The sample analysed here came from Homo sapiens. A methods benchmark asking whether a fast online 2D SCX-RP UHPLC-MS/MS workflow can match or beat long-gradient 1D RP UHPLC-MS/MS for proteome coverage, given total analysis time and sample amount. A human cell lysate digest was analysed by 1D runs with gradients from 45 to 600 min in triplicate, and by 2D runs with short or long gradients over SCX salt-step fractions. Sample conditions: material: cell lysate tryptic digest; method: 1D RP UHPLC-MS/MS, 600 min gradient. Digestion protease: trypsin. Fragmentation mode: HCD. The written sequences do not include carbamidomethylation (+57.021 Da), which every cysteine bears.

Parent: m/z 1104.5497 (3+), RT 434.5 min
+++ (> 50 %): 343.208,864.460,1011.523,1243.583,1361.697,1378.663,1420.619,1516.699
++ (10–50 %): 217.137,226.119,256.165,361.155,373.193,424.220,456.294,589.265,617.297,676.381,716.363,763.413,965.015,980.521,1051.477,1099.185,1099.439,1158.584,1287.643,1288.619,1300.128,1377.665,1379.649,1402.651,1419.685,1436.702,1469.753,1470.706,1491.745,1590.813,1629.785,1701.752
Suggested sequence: MLQTDPTARPTINELLNDEFFTSGYIPAR as its M+1 isotope [strong, 85%]
Chemical formula: C147H228N38O47S
Monoisotopic mass: 3309.6340 Da
Bond coverage: 13 of 28
Protein match: Serine/threonine-protein kinase PLK1 (PLK1, P53350)
Taxon: Homo sapiens
Observed mass: 3310.627 Da (M+1 peak)
Order not shown by the fragments: M1-Q3, T4-D5, P6-L15, G24-Y25, P27-R29
Assigned peaks: y3+ 343.208; y9+ 1011.523; y8+ 864.460; y24++ 1361.697; y13+ 1516.699; y7+ 763.413; y10+ 1158.584; y6+ 676.381; y11+ 1287.643; y4+ 456.294; y12+ 1402.651; b5+ 589.265; y8-NH3++ 424.220; a2+ 217.137; b3+ 373.193; y14+ 1629.785; b25-NH3++ 1419.685; y26++ 1469.753